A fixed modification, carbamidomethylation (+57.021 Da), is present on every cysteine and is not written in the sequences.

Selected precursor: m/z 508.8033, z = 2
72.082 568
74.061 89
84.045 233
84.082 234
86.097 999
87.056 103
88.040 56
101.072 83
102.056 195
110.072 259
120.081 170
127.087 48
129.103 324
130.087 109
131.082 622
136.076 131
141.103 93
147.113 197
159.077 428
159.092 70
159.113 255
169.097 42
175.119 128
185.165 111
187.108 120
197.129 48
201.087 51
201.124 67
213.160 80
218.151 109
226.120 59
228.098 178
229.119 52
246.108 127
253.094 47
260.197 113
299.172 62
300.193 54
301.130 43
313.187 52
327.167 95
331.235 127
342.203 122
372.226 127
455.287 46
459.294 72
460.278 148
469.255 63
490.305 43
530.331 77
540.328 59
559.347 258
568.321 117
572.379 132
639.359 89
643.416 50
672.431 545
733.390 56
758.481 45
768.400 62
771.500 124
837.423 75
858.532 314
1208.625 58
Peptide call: SASVLVELAK
Assignment confidence: 0.99
Mods: none | Molecular formula: C45H81N11O15 | Calculated monoisotopic mass: 1015.5914 Da | Intensity explained: 71%
Marked peaks:
immonium V 72.082
immonium E-H2O 84.045
immonium K-NH3 84.082
immonium L/I 86.097
immonium E 102.056
y1-H2O 129.103
y1-NH3 130.087
a2 131.082
y1 147.113
b2 159.077
int. SV-CO 159.113
int. SV-H2O 169.097
int. VL-CO 185.165
int. SV 187.108
y2-NH3 201.124
int. VL 213.160
y2 218.151
b3-H2O 228.098
int. VE 229.119
b3 246.108
int. SVL 300.193
b4-H2O 327.167
y3 331.235
int. LVE 342.203
int. LVEL 455.287
y4 460.278
y5 559.347
y6 672.431
y7 771.500
y8 858.532

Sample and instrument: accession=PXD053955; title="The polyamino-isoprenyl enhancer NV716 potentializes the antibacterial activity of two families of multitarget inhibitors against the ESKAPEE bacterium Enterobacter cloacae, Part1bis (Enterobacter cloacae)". In terms of species, the sample is from Enterobacter cloacae. Recorded for this sample: strain: ATCC 23355; material: cell lysate; extract: streptavidin enrichment of click-labelled proteins. The peptides come from proteins digested with trypsin. Acquired on Q Exactive Plus. Fragments with a clear isotope pattern were recalculated as singly charged ions.